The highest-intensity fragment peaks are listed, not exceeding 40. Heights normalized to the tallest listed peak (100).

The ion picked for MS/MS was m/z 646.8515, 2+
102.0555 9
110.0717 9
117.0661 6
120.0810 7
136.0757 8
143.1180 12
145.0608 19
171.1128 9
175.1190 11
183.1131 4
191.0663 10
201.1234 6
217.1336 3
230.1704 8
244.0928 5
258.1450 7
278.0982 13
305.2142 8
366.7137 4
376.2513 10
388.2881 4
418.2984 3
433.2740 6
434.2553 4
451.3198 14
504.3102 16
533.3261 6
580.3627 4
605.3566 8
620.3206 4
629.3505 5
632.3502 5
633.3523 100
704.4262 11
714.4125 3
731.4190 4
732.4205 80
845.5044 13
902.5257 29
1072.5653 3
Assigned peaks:
y2 +GD	191.07
y3 +S	278.10
b1 +[+304.2071]-A	376.25
b2 +G	433.27
b3 +A	504.31
b4 +E	633.35
b5 +V	732.42
b6 +I	845.50
b7 +G	902.53
b5-H2O	714.41
a4	605.36
a5	704.43
internal SG-CO	117.07
internal IG-CO	143.12
internal SG	145.06
internal IG	171.11
internal IS-H2O	183.11
internal IS	201.12
internal GIS	258.15
imm E	102.06
tag ion	305.21
Peptide candidates: {"[+304.2071]-AGAEVIGISGD": "confident"}
Bonds covered: 9 of 10; Precursor neutral mass: 1291.688 Da; Cleavage: one end was not made by the enzyme; Stretches of unproven order: G10-D11

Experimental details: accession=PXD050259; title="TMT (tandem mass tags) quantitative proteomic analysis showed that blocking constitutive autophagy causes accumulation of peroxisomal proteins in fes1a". Derived from Arabidopsis thaliana. Sample conditions: material: seedlings; medium: MS solid medium. Digestion: trypsin. The instrument in this experiment was Q Exactive HF; ions were fragmented by HCD.